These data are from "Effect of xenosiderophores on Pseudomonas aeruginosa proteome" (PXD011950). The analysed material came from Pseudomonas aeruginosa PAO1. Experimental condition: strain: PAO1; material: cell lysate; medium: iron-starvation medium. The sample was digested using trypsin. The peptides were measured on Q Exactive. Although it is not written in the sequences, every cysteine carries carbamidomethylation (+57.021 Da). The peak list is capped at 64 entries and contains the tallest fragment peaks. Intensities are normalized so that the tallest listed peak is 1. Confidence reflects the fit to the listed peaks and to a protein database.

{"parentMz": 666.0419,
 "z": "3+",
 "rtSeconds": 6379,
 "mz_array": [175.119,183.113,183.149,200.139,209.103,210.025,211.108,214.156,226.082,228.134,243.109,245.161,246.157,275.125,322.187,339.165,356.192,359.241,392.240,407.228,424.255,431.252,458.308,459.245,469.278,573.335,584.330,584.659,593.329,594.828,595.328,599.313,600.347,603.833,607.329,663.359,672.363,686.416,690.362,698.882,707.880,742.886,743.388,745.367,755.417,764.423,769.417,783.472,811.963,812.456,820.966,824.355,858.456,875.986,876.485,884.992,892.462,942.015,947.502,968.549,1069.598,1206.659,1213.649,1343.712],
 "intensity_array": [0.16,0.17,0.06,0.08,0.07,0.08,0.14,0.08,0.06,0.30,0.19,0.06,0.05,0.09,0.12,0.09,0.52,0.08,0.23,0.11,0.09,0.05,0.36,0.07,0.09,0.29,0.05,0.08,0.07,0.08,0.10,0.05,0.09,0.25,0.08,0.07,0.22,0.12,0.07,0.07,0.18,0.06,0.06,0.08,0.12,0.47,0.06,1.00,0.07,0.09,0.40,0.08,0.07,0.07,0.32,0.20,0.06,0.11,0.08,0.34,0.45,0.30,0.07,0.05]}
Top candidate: LNQILAHHTGQPLDVIAR
Probability correct: 99%
PTMs: none | Molecular formula: C88H146N28O25 | Error: +1.2 ppm | Backbone bonds with an ion: 16 of 17 | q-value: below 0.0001 | Source protein: ATP-dependent Clp protease proteolytic subunit 1 (clpP1, Q9I2U1) | Species: Pseudomonas aeruginosa | Order not shown by the fragments: G10-Q11
Assigned peaks:
175.119 → y1
246.157 → y2
359.241 → y3
458.308 → y4
573.335 → y5
686.416 → y6
783.472 → y7
392.240 → y7^2+
968.549 → y9
1069.598 → y10
1206.659 → y11
603.833 → y11^2+
1343.712 → y12
672.363 → y12^2+
707.880 → y13^2+
764.423 → y14^2+
820.966 → y15^2+
884.992 → y16^2+
942.015 → y17^2+
228.134 → b2
356.192 → b3
469.278 → b4
1213.649 → b11
607.329 → b11^2+
875.986 → b16^2+
594.828 → y11-H2O^2+
663.359 → y12-H2O^2+
698.882 → y13-H2O^2+
755.417 → y14-H2O^2+
811.963 → y15-H2O^2+
812.456 → y15-NH3^2+
876.485 → y16-NH3^2+
211.108 → b2-NH3
339.165 → b3-NH3
200.139 → a2
209.103 → AH internal
243.109 → NQ internal
275.125 → HH internal
322.187 → LAH internal
459.245 → LAHH internal
595.328 → y11-H2O^2+ isotope